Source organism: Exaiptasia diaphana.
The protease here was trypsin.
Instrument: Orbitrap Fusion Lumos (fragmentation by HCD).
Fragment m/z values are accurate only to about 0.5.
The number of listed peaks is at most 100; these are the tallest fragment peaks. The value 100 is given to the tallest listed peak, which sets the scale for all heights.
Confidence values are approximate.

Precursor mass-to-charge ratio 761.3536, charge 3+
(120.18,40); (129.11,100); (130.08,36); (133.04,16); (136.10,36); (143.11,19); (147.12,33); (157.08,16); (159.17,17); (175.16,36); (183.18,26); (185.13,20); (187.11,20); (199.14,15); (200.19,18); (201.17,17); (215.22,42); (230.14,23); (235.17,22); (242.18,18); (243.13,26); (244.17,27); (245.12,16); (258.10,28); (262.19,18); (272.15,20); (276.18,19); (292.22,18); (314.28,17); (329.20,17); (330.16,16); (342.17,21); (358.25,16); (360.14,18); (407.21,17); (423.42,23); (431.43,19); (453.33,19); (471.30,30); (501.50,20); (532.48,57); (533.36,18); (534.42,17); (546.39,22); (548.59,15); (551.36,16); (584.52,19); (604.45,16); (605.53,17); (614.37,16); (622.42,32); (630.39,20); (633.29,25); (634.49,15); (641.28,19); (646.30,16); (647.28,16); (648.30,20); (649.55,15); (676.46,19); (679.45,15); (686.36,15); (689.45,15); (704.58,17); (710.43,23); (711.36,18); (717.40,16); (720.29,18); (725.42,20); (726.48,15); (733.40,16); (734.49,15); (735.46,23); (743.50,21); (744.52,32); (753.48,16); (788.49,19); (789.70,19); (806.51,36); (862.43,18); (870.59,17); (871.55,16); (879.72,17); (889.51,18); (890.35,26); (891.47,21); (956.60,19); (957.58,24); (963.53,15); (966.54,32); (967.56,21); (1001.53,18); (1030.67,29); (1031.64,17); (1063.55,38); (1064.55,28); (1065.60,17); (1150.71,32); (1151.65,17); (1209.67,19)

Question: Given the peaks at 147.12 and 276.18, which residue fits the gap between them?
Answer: The match is glutamate (E): gap 129.06, residue mass 129.04.

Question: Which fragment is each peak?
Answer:
147.12  y1
276.18  y2
423.42  y3
551.36  y4
622.42  y5
735.46  y6
806.51  y7
966.54  y8
1063.55  y9
532.48  y9^2+
1150.71  y10
956.60  y16^2+
243.13  b2
129.11  y1-H2O
788.49  y7-H2O
710.43  b6-H2O
215.22  a2
120.18  immonium F
136.10  immonium Y
967.56  y8 M+1
1064.55  y9 M+1
1151.65  y10 M+1

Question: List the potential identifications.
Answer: EIKPPYC(+57.02)DESPC(+57.02)ALAQFEK 99%